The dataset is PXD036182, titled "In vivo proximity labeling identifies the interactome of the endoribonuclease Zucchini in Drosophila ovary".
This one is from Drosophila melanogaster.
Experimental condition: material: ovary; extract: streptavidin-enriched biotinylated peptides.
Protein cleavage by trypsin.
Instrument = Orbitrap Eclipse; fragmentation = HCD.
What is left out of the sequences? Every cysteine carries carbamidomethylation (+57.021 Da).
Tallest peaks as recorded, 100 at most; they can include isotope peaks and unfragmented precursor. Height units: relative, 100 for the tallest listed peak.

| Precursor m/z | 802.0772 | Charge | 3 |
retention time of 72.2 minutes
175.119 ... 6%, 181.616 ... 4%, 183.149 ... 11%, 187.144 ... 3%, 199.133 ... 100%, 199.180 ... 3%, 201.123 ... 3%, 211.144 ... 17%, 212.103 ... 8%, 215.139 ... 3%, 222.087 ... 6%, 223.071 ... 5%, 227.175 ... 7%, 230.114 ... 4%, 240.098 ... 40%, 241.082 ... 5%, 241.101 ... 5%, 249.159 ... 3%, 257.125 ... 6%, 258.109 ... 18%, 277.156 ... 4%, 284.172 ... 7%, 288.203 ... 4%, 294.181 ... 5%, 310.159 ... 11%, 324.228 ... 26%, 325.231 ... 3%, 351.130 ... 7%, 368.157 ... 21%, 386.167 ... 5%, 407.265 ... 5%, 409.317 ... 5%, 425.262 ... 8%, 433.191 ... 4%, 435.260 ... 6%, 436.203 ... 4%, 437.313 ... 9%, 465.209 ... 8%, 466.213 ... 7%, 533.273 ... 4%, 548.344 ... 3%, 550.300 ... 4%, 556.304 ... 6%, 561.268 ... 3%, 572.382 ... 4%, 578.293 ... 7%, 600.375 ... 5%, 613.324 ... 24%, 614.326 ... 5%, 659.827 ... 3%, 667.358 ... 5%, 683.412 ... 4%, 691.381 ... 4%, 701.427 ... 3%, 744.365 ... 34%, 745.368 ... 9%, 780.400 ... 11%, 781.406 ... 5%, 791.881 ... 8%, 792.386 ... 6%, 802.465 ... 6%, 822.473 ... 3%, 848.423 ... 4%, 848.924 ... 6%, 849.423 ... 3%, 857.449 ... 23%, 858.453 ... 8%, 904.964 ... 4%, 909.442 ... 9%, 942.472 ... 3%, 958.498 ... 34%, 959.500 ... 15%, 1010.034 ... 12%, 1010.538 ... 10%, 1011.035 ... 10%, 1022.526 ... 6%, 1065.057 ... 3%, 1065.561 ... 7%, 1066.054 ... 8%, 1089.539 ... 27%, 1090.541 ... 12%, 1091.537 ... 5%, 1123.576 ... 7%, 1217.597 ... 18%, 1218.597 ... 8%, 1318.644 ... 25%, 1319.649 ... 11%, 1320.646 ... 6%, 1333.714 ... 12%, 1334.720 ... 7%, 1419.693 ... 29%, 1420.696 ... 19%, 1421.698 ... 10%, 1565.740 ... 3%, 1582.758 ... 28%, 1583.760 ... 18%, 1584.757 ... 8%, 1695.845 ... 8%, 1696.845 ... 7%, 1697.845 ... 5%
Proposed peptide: EQQPLLLYTTQMTIMGMHLR
Certainty: confident, 99%
Lower-ranked matches: none
Molecular formula: C105H174N28O30S3 | Calculated monoisotopic mass: 2403.2113 Da | Precursor error: -0.6 ppm | Order taken from the database: E1-Q2, P4-L5
What each peak is:
  175.119 y1
  183.149 int(PL-28)
  187.144 int(TI-28)
  199.180 int(LL-28)
  211.144 int(PL)
  215.139 int(TI)
  227.175 int(LL)
  230.114 a2
  240.098 b2-18
  241.082 b2-17
  241.101 b2-18 isotope
  249.159 int(LY-28)
  257.125 int(QQ)
  258.109 b2
  277.156 int(LY)
  288.203 y2
  324.228 int(PLL)
  325.231 int(PLL) isotope
  368.157 b3-18
  386.167 b3
  425.262 y3
  433.191 int(IMGM)
  437.313 int(PLLL)
  465.209 b4-18
  556.304 y4
  578.293 b5-18
  600.375 int(PLLLY)
  613.324 y5
  614.326 y5 isotope
  659.827 y11(2+)
  691.381 b6-18
  701.427 int(PLLLYT)
  744.365 y6
  745.368 y6 isotope
  791.881 y13(2+)
  792.386 y13(2+) isotope
  822.473 b7
  848.423 y14(2+)
  848.924 y14(2+) isotope
  849.423 y14(2+) 2nd isotope
  857.449 y7
  858.453 y7 isotope
  904.964 y15(2+)
  958.498 y8
  959.500 y8 isotope
  1010.034 y17(2+)
  1010.538 y17(2+) isotope
  1011.035 y17(2+) 2nd isotope
  1065.057 y18-18(2+)
  1065.561 y18-18(2+) isotope
  1066.054 y18-18(2+) 2nd isotope
  1089.539 y9
  1090.541 y9 isotope
  1091.537 y9 2nd isotope
  1217.597 y10
  1218.597 y10 isotope
  1318.644 y11
  1319.649 y11 isotope
  1320.646 y11 2nd isotope
  1419.693 y12
  1420.696 y12 isotope
  1421.698 y12 2nd isotope
  1565.740 y13-17
  1582.758 y13
  1583.760 y13 isotope
  1584.757 y13 2nd isotope
  1695.845 y14
  1696.845 y14 isotope
  1697.845 y14 2nd isotope